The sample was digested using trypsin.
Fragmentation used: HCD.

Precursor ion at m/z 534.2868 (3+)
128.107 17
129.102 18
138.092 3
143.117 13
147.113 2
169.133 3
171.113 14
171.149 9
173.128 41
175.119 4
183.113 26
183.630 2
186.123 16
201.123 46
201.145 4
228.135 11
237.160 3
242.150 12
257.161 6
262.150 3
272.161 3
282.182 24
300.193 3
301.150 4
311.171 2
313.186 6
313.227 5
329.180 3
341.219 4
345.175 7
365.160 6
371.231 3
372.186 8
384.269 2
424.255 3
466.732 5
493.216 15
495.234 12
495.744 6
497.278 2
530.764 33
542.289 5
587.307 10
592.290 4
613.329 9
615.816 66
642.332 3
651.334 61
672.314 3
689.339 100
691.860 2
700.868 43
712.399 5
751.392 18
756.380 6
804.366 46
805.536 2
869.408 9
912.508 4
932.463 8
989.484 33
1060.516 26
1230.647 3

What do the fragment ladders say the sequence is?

From precursor m/z 534.2868 and charge 3+, the neutral mass comes to 1599.839 Da.

y ladder (C-terminus first), start = water + proton (19.018):
y1 175.119: +156.101 = R
y2 262.150: +87.031 = S
y3 365.160: +103.010 = C
y4 493.216: +128.056 = Q
y5 592.290: +99.074 = V
y6 689.339: +97.049 = P
y7 804.366: +115.027 = D
y8 932.463: +128.097 = K
y9 989.484: +57.021 = G
y10 1060.516: +71.032 = A
From: last y ion; to: whole peptide (MH+); difference: 540.33 = residues left unassigned

b ladder, starting at 1.007 for a proton, read from the N-terminus:
b2 201.123: +200.116 = a gap that fits L/I + S, or T + V (order open)
b3 300.193: +99.070 = V
b4 371.231: +71.038 = A
b 912.508: +541.277 = residues left unassigned

The complement of y 1060.516 lies 170.11 from b 371.231: a gap that fits A + V, or G + L/I (order open)

The steps fix [200.116 Da]VA[170.11 Da]AGKDPVQCSR, where a mass stands for residues that they leave open.

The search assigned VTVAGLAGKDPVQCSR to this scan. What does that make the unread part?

200.116 Da is VT, whose residues add up to 200.116.
170.11 Da is GL, whose residues add up to 170.106.
Calculated mass 1599.840 Da; observed 1599.839 Da.

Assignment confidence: 0.99
Assigned peaks: {"143.117": "internal VA-CO", "171.113": "internal VA", "173.128": "a(2)", "175.119": "y(1)", "183.113": "b(2)-H2O", "186.123": "internal GK", "201.123": "b(2)", "228.135": "internal VQ", "242.150": "internal AGL", "257.161": "internal AGK", "262.150": "y(2)", "272.161": "internal TVA", "282.182": "b(3)-H2O", "300.193": "b(3)", "301.150": "internal GKD", "313.186": "internal AGLA", "329.180": "internal TVAG", "341.219": "internal VAGL", "345.175": "y(6)^2", "365.160": "y(3)", "371.231": "b(4)", "372.186": "internal AGKD", "466.732": "y(8)^2", "493.216": "y(4)", "530.764": "y(10)^2", "587.307": "y(11)^2", "592.290": "y(5)", "615.816": "y(12)^2", "642.332": "y(13)-H2O^2", "651.334": "y(13)^2", "672.314": "y(6)-NH3", "689.339": "y(6)", "691.860": "y(14)-H2O^2", "700.868": "y(14)^2", "751.392": "y(15)^2", "804.366": "y(7)", "912.508": "b(10)", "932.463": "y(8)", "989.484": "y(9)", "1060.516": "y(10)"}